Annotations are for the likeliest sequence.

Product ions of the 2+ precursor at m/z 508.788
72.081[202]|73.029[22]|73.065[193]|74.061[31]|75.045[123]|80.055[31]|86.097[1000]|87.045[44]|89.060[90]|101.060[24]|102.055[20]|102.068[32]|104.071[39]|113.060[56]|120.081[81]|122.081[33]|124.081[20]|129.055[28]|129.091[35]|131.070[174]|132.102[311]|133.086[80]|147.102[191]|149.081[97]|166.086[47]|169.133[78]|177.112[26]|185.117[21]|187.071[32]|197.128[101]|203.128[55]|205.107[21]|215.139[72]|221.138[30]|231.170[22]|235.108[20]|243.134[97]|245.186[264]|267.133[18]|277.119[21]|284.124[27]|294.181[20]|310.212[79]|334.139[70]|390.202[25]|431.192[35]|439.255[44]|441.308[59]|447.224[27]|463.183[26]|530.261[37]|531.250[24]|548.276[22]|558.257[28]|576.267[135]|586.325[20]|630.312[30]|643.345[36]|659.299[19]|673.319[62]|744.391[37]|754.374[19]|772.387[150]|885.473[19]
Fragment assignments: y1 132.102; y2 245.186; y4 441.308; b2 243.134; b3 390.202; b4 447.224; b5 576.267; b6 673.319; b7 772.387; b8 885.473; b5-18 558.257; b7-18 754.374; a2 215.139; a7 744.391; internal-PV-28 169.133; internal-GE 187.071; internal-PV 197.128; internal-EF 277.119; internal-GEP 284.124; internal-PVL 310.212; internal-EFG 334.139; internal-FGEP 431.192; internal-EPVL 439.255; internal-EFGE 463.183; imm. V 72.081; imm. L/I 86.097; imm. E 102.055; imm. F 120.081
ID: LEFGEPVLL, 99%
Modifications: none | Chemical formula: C49H77N9O14 | Calculated monoisotopic mass: 1015.5590 Da | Explained intensity: 63% | From protein: Midasin (MDN1, Q9NU22) | Protein positions: 1380-1388 | Order taken from the database: L1-E2

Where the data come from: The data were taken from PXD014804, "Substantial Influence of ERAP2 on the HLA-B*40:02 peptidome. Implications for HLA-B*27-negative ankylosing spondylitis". The sample under study is from Homo sapiens. The sample: strain: HMy2.C1R transfected with HLA-B*40:02; material: B lymphoblastoid cells; extract: HLA class I-bound peptides (W6/32 immunoaffinity, acid elution). Digestion: none; peptides measured without protease treatment. MS/MS on Q Exactive, fragmentation by HCD.